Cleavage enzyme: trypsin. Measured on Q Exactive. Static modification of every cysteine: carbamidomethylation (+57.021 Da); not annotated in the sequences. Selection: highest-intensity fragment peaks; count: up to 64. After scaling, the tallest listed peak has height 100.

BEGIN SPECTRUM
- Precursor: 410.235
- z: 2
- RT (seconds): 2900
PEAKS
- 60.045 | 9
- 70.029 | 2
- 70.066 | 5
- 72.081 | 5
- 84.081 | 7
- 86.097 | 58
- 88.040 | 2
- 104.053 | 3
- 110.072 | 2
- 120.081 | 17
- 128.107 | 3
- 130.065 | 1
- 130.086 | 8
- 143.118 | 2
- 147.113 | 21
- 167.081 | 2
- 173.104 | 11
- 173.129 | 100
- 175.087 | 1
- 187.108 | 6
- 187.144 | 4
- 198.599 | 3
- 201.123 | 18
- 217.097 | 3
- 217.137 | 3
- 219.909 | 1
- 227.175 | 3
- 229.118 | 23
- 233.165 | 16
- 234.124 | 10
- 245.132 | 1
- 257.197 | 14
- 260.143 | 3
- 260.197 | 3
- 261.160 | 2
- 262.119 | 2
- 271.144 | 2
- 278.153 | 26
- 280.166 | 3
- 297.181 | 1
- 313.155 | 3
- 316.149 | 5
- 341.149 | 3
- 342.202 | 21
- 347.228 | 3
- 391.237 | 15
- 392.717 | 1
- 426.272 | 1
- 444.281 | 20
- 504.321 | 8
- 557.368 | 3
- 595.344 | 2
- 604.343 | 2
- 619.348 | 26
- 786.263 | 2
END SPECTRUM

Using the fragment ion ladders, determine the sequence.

The uncharged mass of the precursor at m/z 410.235 (2+) is 818.455 Da.

The y-ion series, read from the C-terminus, with a start of 19.018 (water plus a proton):
y1 147.113: +128.095 = K
y2 278.153: +131.040 = M
y3 391.237: +113.084 = L/I
y4 504.321: +113.084 = L/I
y5 619.348: +115.027 = D
End of the y ladder to MH+: 200.11 = a gap (could be L/I + S, or T + V, in either order)

b series, read from the N-terminus, starting from a proton (1.007):
b2 201.123: +200.116 = a gap (could be L/I + S, or T + V, in either order)
b3 316.149: +115.026 = D

Putting the steps together: [200.116 Da]DLLMK. This is not a full sequence. L is written for L/I.

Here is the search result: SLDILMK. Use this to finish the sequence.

- SL: calculated 200.116, observed 200.116
The whole peptide comes to 818.457 Da, against 818.455 measured.

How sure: 99%
Marked peaks:
- a1, 60.045
- Imm-K-NH3, 84.081
- Imm-L/I, 86.097
- Imm-D, 88.040
- Imm-M, 104.053
- y1-NH3, 130.086
- y1, 147.113
- a2, 173.129
- b2, 201.123
- internal-LM-CO, 217.137
- internal-IL, 227.175
- internal-LD, 229.118
- internal-LM, 245.132
- y2-H2O, 260.143
- y2, 278.153
- b3, 316.149
- internal-LDI, 342.202
- y3, 391.237
- y4, 504.321
- y5, 619.348